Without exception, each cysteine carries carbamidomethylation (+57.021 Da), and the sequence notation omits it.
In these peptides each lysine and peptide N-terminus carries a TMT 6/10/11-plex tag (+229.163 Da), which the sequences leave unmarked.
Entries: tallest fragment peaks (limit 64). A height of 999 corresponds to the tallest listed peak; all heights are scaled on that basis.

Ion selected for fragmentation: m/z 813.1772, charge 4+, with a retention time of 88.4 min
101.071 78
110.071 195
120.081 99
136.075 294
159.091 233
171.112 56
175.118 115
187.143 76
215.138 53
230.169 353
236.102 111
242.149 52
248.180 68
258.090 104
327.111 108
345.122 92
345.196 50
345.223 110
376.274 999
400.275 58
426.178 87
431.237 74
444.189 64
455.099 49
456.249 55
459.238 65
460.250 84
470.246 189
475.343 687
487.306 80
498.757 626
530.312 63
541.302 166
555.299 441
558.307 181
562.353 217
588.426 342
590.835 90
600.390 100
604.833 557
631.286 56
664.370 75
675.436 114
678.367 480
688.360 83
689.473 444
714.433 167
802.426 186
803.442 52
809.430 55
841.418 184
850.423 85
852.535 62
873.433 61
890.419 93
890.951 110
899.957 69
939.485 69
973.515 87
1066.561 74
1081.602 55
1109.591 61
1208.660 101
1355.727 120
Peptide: DNVPFHGLVFPCSVLGAEDNYTLVK
Estimated confidence: almost certain, 99%
Other candidates: none found
Modified residues: only the fixed ones
Monoisotopic mass: 3248.6946 Da
Error: -4.6 ppm
Bonds covered: 17 of 24
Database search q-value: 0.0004
Protein: Methionine--tRNA ligase, cytoplasmic (Mars1, Q68FL6)
Protein positions: 557-581
Residues whose order the peaks leave open: P4-F5, P11-S13, L15-E18, D19-N20
Peak labels:
101.071 78 ?
110.071 195 H immonium
120.081 99 F immonium
136.075 294 Y immonium
159.091 233 ?
171.112 56 int(GL)
175.118 115 ?
187.143 76 int(TL-CO)
215.138 53 int(TL)
230.169 353 cleaved tag
236.102 111 ?
242.149 52 int(LGA)
248.180 68 ?
258.090 104 int(PC)
327.111 108 int(PCS-H2O)
345.122 92 int(PCS)
345.196 50 b1
345.223 110 ?
376.274 999 y1
400.275 58 ?
426.178 87 ?
431.237 74 ?
444.189 64 int(PCSV)
455.099 49 ?
456.249 55 ?
459.238 65 b2
460.250 84 ?
470.246 189 b6 2+
475.343 687 y2
487.306 80 ?
498.757 626 b7 2+
530.312 63 a3
541.302 166 y7 2+
555.299 441 b8 2+
558.307 181 b3
562.353 217 ?
588.426 342 y3
590.835 90 ?
600.390 100 ?
604.833 557 b9 2+
631.286 56 ?
664.370 75 ?
675.436 114 ?
678.367 480 b10 2+
688.360 83 ?
689.473 444 y4
714.433 167 ?
802.426 186 b5
803.442 52 ?
809.430 55 ?
841.418 184 b13-H2O 2+
850.423 85 b13 2+
852.535 62 y5
873.433 61 ?
890.419 93 ?
890.951 110 b14-H2O 2+
899.957 69 b14 2+
939.485 69 b6
973.515 87 ?
1066.561 74 ?
1081.602 55 y7
1109.591 61 b8
1208.660 101 b9
1355.727 120 b10

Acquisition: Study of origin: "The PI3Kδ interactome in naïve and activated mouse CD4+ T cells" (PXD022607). Origin (species): Mus musculus. The sample: material: CD4+ T cell blasts; extract: streptavidin affinity purification; mixed: p110δ-AviTag vs control pull-down, unstimulated vs TCR-stimulated. Digest: trypsin. MS2 spectra: HCD, acquired on Q Exactive Plus.